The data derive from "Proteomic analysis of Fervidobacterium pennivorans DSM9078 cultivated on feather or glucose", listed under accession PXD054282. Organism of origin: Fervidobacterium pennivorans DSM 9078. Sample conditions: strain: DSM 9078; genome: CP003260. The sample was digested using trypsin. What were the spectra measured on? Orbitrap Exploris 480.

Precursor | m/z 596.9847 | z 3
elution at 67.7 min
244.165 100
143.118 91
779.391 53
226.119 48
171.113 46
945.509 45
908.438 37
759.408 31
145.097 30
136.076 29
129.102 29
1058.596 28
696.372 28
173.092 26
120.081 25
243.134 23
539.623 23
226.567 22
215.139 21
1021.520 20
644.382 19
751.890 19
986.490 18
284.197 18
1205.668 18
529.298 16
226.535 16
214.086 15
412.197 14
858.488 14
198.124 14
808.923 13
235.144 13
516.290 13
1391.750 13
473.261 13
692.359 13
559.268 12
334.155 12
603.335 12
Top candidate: ATPQWFISVDKNNLR (secure)
Molecular formula: C81H125N23O23; Monoisotopic mass: 1787.9319 Da; Precursor error: +0.2 ppm; Bonds covered: 9 of 14; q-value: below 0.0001; Organism: Fervidobacterium pennivorans; Order not fixed by the main ion series: A1-T2, P3-Q4, N12-R15
What each peak is:
244.165 100 [unknown]
143.118 91 [unknown]
779.391 53 [unknown]
226.119 48 [unknown]
171.113 46 [unknown]
945.509 45 [y8]
908.438 37 [unknown]
759.408 31 [y6]
145.097 30 [a2]
136.076 29 [unknown]
129.102 29 [unknown]
1058.596 28 [y9]
696.372 28 [y11²⁺]
173.092 26 [b2]
120.081 25 [imm. F]
243.134 23 [unknown]
539.623 23 [y13³⁺]
226.567 22 [unknown]
215.139 21 [unknown]
1021.520 20 [unknown]
644.382 19 [y5]
751.890 19 [y12-NH3²⁺]
986.490 18 [unknown]
284.197 18 [unknown]
1205.668 18 [y10]
529.298 16 [unknown]
226.535 16 [unknown]
214.086 15 [unknown]
412.197 14 [int. PQW]
858.488 14 [y7]
198.124 14 [unknown]
808.923 13 [y13²⁺]
235.144 13 [unknown]
516.290 13 [y4]
1391.750 13 [y11]
473.261 13 [y8²⁺]
692.359 13 [unknown]
559.268 12 [int. PQWF]
334.155 12 [unknown]
603.335 12 [y10²⁺]
Likely co-fragmented peptide: GILESYGLDPK (2+), giving 171.113 b2, 244.165 y2, 284.197 b3, 529.298 y5, 692.359 y6, 779.391 y7, 908.438 y8, 1021.520 y9